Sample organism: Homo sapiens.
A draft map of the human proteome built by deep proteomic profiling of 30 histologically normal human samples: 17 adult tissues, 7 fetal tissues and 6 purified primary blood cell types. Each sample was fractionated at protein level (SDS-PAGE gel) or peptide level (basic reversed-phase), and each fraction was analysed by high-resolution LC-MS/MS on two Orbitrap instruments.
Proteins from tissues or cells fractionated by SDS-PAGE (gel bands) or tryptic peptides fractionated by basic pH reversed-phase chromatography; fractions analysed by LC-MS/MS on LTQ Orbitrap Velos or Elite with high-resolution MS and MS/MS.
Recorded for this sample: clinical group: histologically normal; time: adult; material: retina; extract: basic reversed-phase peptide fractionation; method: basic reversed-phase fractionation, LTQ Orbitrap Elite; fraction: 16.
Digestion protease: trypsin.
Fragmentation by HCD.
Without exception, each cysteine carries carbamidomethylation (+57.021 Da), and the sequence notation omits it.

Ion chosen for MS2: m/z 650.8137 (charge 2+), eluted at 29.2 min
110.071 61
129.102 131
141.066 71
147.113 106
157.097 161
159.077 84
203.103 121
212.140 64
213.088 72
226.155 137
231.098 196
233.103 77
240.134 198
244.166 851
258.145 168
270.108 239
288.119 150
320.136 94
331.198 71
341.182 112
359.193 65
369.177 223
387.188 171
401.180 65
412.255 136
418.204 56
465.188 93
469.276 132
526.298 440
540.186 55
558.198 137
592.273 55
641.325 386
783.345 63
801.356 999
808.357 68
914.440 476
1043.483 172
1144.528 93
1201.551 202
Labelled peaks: 147.113 y1 +K; 244.166 y2 +P; 412.255 y4 +PA; 469.276 y5 +G; 526.298 y6 +G; 641.325 y7 +N(+0.98); 801.356 y8 +C; 401.180 y8(2+); 914.440 y9 +I; 1043.483 y10 +E; 1144.528 y11 +T; 1201.551 y12 +G; 157.097 b2 +VG; 258.145 b3 +T; 387.188 b4 +E; 226.155 y2-H2O; 592.273 y12-H2O(2+); 240.134 b3-H2O; 369.177 b4-H2O; 129.102 a2; 359.193 a4; 141.066 GT-H2O internal; 159.077 GT internal; 203.103 TE-CO internal; 213.088 TE-H2O internal; 231.098 TE internal; 270.108 GTE-H2O internal; 288.119 GTE internal
Proposed peptides:
  VGTEICN(+0.98)GGPAPK (prob. 0.99)
Modified residues: deamidation on N7 | Chemical formula: C54H89N15O20S | Calculated mass: 1299.6129 Da | Precursor mass error: -0.0 ppm | Protein match: Rod cGMP-specific 3',5'-cyclic phosphodiesterase subunit beta (PDE6B, P35913) | Precursor neutral mass: 1299.613 Da